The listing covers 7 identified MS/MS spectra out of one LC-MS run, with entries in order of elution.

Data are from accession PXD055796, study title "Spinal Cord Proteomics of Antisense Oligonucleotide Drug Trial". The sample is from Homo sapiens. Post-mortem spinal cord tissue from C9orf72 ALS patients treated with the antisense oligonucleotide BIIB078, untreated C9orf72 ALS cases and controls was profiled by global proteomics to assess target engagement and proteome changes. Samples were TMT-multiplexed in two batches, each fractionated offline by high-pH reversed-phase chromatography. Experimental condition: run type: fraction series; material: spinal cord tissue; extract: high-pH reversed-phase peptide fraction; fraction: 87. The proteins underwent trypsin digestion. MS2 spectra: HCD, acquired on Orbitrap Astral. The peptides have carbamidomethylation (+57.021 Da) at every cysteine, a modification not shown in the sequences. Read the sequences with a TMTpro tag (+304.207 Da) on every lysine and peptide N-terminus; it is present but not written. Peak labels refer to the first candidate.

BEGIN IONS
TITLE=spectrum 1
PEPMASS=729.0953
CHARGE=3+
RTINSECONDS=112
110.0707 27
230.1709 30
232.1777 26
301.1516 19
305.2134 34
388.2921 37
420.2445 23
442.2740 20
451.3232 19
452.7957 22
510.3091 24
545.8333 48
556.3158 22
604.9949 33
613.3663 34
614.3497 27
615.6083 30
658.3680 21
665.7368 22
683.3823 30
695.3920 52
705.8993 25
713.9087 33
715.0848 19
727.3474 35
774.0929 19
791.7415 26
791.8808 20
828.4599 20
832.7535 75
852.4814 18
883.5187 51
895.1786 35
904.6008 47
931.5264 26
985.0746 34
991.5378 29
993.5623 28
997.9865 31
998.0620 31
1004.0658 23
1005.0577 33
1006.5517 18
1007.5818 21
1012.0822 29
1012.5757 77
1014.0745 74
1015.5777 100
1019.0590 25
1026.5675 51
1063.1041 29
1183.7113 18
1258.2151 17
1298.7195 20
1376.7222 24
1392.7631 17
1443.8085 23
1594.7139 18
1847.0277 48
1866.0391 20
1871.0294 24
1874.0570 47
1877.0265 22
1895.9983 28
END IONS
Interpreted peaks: y1 +K 451.32; y5 904.60; y5^2+ 452.80; y6^2+ +D 510.31; y7^2+ +A 545.83; y10^2+ +KQD 883.52; b1 +D 420.24; y9-H2O^2+ 658.37; intact tag 305.21
Leading candidate: DKQDADRPLSK - 90%
Modified residues: only the fixed ones
Share of listed intensity explained: 14%
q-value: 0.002
Protein: Centrosomal protein of 170 kDa (CEP170, Q5SW79)
Protein positions: 690-700
Species: Homo sapiens
Neutral mass: 2184.264 Da
Order not shown by the fragments: K2-D4, R7-S10

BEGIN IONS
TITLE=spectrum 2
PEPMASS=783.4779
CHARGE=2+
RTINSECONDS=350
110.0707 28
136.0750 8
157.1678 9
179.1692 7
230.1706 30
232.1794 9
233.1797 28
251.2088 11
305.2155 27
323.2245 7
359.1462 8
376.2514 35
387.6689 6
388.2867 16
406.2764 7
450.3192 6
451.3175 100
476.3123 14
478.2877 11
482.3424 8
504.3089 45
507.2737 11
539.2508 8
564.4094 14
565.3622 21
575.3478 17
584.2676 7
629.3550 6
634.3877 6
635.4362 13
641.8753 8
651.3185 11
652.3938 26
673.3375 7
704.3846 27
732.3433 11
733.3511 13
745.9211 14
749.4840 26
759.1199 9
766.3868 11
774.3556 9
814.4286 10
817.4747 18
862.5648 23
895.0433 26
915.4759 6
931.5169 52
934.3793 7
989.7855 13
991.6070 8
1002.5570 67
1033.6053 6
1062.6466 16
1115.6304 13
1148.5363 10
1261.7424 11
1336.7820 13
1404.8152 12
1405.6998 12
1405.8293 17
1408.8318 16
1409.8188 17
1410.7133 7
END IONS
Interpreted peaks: y1 +K 451.32; y2 +L 564.41; y3 +A 635.44; y4 +N 749.48; y5 +L 862.56; y6 +E 991.61; y7 +A 1062.65; b1 +A 376.25; b2 +Q 504.31; b3 +A 575.35; b4 +E 704.38; b5 +L 817.47; b6 +N 931.52; b7 +A 1002.56; b8 +L 1115.63; a2 476.31; intact tag 305.22
Leading candidate: AQAELNALK - 99%
Modified residues: only the fixed ones
Share of listed intensity explained: 48%
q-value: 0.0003
Protein: Tumor susceptibility gene 101 protein (TSG101, Q99816)
Protein positions: 249-257
Species: Homo sapiens
Neutral mass: 1564.941 Da
Order not shown by the fragments: none

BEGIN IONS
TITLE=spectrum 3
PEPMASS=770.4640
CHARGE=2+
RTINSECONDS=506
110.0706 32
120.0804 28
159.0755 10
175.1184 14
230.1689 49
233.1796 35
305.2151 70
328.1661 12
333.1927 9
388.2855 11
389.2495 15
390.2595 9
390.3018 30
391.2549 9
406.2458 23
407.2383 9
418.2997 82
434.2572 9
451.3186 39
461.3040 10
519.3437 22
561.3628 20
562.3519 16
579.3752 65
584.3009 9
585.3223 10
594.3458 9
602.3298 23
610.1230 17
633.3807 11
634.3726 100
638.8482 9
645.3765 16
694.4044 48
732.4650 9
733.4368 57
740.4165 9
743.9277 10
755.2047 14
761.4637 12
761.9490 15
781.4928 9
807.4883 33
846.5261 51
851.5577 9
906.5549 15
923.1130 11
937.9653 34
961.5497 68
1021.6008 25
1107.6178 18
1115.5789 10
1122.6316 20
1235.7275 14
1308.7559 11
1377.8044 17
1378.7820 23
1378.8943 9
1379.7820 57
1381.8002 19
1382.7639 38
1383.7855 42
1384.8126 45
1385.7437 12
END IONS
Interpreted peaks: y1 +K 451.32; y2 +Q 579.38; y3 +D 694.40; y4 +L 807.49; y5 +V 906.55; y7 +TD 1122.63; b1 +I 418.30; b2 +T 519.34; b3 +D 634.37; b4 +V 733.44; b5 +L 846.53; b6 +D 961.55; y2-H2O 561.36; y2-NH3 562.35; a1 390.30; p-H2O^2+ 761.46; p-NH3^2+ 761.95; intact tag 305.22
Leading candidate: ITDVLDQK - 99%
Modified residues: only the fixed ones
Share of listed intensity explained: 48%
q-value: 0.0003
Protein: RUN and FYVE domain-containing protein 1 (RUFY1, Q96T51)
Protein positions: 301-308
Species: Homo sapiens
Neutral mass: 1538.913 Da
Order not shown by the fragments: none

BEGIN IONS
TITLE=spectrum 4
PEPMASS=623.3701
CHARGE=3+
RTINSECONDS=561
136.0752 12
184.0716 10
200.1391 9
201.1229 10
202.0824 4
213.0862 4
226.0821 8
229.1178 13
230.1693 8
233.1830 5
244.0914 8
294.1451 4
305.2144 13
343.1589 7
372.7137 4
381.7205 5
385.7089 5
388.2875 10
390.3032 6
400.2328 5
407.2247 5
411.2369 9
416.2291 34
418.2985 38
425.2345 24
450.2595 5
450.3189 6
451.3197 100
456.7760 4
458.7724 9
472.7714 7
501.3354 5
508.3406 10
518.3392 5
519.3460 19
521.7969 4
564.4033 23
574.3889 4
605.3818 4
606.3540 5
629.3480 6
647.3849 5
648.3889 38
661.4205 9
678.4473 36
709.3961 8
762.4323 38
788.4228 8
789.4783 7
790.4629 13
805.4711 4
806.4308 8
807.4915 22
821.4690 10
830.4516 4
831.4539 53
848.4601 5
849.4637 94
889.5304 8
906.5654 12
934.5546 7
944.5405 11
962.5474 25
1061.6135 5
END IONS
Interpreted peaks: y1 +K 451.32; y2 +L 564.40; y3 +N 678.45; y4 +E 807.49; y5 +V 906.57; b1 +I 418.30; b2 +T 519.35; b3 +E 648.39; b4 +N 762.43; b5 +S 849.46; b6 +I 962.55; b7 +V 1061.61; y3-NH3 661.42; y4-H2O 789.48; y4-NH3 790.46; y5-NH3 889.53; b2-H2O 501.34; b5-H2O 831.45; b6-H2O 944.54; a1 390.30; a5 821.47; p^2+ 934.55; internal-NS-H2O 184.07; internal-SI 201.12; internal-NS 202.08; internal-EN-H2O 226.08; internal-VE 229.12; internal-EN 244.09; internal-VEN 343.16; intact tag 305.21
Leading candidate: ITENSIVENLK - 99%
Modified residues: only the fixed ones
Share of listed intensity explained: 72%
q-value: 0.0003
Protein: Unconventional myosin-Ie (MYO1E, Q12965)
Protein positions: 30-40
Species: Homo sapiens
Neutral mass: 1867.088 Da
Order not shown by the fragments: none

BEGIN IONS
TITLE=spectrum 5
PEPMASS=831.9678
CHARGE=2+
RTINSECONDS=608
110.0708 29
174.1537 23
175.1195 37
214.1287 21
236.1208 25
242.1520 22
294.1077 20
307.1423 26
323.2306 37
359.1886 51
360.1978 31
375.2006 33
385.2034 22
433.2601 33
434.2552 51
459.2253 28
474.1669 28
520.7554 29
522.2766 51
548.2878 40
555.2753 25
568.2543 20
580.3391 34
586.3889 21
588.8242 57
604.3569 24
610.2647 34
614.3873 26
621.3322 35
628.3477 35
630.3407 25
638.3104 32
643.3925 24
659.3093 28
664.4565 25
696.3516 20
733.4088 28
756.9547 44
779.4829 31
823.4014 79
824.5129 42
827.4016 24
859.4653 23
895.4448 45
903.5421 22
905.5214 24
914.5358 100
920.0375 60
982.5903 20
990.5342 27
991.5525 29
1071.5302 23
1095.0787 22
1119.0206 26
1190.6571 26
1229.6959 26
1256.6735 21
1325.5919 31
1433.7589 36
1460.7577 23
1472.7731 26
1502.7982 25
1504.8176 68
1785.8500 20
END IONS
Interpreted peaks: y1 +R 175.12; y4 +AGG 360.20; y10 914.54; y13 +LSD 1229.70; b1 +E 434.26; b7 990.53; b9 +IS 1190.66; y2-H2O 214.13
Leading candidate: ELSDALGISIAGGR - 90%
Modified residues: only the fixed ones
Share of listed intensity explained: 15%
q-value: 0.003
Protein: InaD-like protein (PATJ, Q8NI35)
Protein positions: 1682-1695
Species: Homo sapiens
Neutral mass: 1661.921 Da
Order not shown by the fragments: L2-D4, A5-G7, I8-S9, A11-G13

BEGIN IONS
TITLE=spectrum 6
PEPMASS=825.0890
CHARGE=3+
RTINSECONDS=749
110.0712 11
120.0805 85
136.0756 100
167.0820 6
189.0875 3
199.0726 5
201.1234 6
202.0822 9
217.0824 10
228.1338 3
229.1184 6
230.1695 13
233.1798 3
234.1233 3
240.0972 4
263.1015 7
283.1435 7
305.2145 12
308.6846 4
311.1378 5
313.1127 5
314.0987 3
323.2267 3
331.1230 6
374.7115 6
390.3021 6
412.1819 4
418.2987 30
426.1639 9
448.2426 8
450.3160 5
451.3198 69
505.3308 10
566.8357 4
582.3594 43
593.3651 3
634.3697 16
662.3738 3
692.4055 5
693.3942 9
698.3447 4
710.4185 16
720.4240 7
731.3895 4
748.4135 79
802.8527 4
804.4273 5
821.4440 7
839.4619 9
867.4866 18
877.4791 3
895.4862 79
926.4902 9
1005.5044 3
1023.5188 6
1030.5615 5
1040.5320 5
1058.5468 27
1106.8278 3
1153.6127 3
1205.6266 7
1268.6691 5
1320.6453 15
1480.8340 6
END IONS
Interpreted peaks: y1 +K 451.32; y2 +M 582.36; y3 +Q 710.42; y4 +E 839.46; y5 +S 926.49; y6 +N 1040.53; y7 +L 1153.61; b1 +I 418.30; b2 +S 505.33; b3 +E 634.37; b4 +N 748.41; b5 +F 895.49; b6 +Y 1058.55; b7 +F 1205.63; b8 +D 1320.65; y3-H2O 692.41; y3-NH3 693.39; y4-H2O 821.44; y6-NH3 1023.52; b4-NH3 731.39; b5-H2O 877.48; a1 390.30; a4 720.42; a5 867.49; internal-SE-CO 189.09; internal-SE-H2O 199.07; internal-DL-CO 201.12; internal-NS 202.08; internal-SE 217.08; internal-LN 228.13; internal-DL 229.12; internal-FD 263.10; internal-FY-CO 283.14; internal-FY 311.14; internal-SEN-H2O 313.11; internal-SEN 331.12; internal-YFD 426.16; imm(F) 120.08; imm(Y) 136.08; intact tag 305.21
Leading candidate: ISENFYFDLNSEQMK - 99%
Modified residues: only the fixed ones
Share of listed intensity explained: 87%
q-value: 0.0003
Protein: Dedicator of cytokinesis protein 7 (DOCK7, Q96N67)
Protein positions: 296-310
Species: Homo sapiens
Neutral mass: 2472.245 Da
Order not shown by the fragments: none

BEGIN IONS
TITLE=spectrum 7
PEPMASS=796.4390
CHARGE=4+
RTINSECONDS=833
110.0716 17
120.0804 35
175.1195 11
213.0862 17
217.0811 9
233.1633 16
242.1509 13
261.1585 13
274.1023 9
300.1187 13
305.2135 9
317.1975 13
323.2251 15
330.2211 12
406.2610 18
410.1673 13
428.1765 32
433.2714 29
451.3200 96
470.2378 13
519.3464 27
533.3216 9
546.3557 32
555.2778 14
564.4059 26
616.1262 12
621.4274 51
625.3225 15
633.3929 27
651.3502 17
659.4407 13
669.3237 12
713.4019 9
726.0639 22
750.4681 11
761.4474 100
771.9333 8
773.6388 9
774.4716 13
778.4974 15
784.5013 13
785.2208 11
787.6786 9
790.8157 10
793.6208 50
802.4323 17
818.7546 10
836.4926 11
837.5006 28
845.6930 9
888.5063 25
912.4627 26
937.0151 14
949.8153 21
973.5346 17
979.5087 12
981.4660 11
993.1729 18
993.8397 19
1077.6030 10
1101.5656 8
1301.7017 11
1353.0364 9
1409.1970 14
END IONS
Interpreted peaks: y1 +K 451.32; y2 +L 564.41; y3 +G 621.43; y4 +E 750.47; y5 +S 837.50; b1 +T 406.26; b2 +L 519.35; b3 +N 633.39; b4 +Q 761.45; b6 +PD 973.53; b9 +SQL 1301.70; internal-SEG 274.10; internal-PDS 300.12; internal-QPDS 428.18; internal-PDSQLQ 669.32; imm(F) 120.08; intact tag 305.21
Leading candidate: TLNQPDSQLQLTTGNGLFLSEGLK - 90%
Modified residues: only the fixed ones
Share of listed intensity explained: 43%
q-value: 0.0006
Protein: Alpha-1-antitrypsin (SERPINA1, P01009)
Protein positions: 126-149
Species: Homo sapiens
Neutral mass: 3181.727 Da
Order not shown by the fragments: P5-D6, S7-L9, Q10-L19